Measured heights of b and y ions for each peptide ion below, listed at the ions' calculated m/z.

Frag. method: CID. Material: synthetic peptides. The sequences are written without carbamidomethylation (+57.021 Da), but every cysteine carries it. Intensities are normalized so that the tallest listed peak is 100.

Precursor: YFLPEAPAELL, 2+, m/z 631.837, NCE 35
(245.186 11) [y2]|(311.139 18) [b2]|(424.223 35) [b3]|(445.266 2) [y4]|(542.318 71) [y5]|(613.356 94) [y6]|(650.318 36) [b5]|(721.356 100) [b6]|(742.398 2) [y7]|(839.451 63) [y8]
(889.445 6) [b8]|(1018.488 45) [b9]|(1131.572 20) [b10]

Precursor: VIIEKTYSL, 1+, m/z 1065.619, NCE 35
(326.244 2) [b3]|(382.197 1) [y3]|(455.286 22) [b4]|(583.381 33) [b5]|(611.340 25) [y5]|(684.429 76) [b6]|(740.383 25) [y6]|(847.492 99) [b7]|(853.467 23) [y7]|(934.524 100) [b8]
(966.551 1) [y8]

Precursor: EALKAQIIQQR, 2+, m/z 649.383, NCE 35
(201.087 3) [b2]|(257.155 1) [b5++]|(303.178 5) [y2]|(314.171 4) [b3]|(321.184 1) [b6++]|(329.206 1) [y5++]|(393.235 1) [y6++]|(431.236 20) [y3]|(434.269 1) [b8++]|(442.266 4) [b4]
(492.801 37) [y8++]|(498.298 1) [b9++]|(513.303 9) [b5]|(544.320 30) [y4]|(549.343 26) [y9++]|(562.327 1) [b10++]|(584.862 11) [y10++]|(657.404 22) [y5]|(754.446 6) [b7]|(785.463 53) [y6]
(856.500 100) [y7]|(867.530 7) [b8]|(984.595 11) [y8]|(995.588 2) [b9]|(1097.679 1) [y9]|(1123.647 3) [b10]|(1168.716 1) [y10]